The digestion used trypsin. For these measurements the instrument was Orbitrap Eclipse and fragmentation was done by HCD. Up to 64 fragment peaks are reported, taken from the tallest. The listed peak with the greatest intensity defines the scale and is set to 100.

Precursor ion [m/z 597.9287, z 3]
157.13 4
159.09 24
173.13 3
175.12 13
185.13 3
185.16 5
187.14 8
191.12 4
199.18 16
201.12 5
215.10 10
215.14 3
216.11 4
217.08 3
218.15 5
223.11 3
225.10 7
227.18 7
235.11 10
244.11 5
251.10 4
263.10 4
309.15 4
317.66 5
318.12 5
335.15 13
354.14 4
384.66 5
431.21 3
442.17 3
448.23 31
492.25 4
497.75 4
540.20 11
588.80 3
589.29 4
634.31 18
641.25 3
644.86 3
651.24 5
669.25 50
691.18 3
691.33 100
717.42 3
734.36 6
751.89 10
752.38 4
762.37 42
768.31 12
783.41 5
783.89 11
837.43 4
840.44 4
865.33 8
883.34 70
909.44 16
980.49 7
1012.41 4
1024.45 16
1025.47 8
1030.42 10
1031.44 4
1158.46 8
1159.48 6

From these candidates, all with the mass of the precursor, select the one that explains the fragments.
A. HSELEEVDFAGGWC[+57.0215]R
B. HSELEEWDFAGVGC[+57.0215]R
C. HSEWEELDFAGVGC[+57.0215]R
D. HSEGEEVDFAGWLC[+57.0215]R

Option D: HSEGEEVDFAGWLC[+57.0215]R.

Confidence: 99%
Marked peaks:
y1 +R	175.12
y2 +C[+57.0215]	335.15
y3 +L	448.23
y4 +W	634.31
y4^2+	317.66
y5 +G	691.33
y6 +A	762.37
y7 +F	909.44
y8 +D	1024.45
b2 +HS	225.10
b3 +E	354.14
b5 +GE	540.20
b6 +E	669.25
b7 +V	768.31
b7^2+	384.66
b8 +D	883.34
b8^2+	442.17
b11 +FAG	1158.46
y2-NH3	318.12
y3-NH3	431.21
y4-NH3^2+	309.15
b6-H2O	651.24
b8-H2O	865.33
a6	641.25
VD internal	215.10
GW-CO internal	216.11
SE internal	217.08
DF-CO internal	235.11
GW internal	244.11
DF internal	263.10
Imm-W	159.09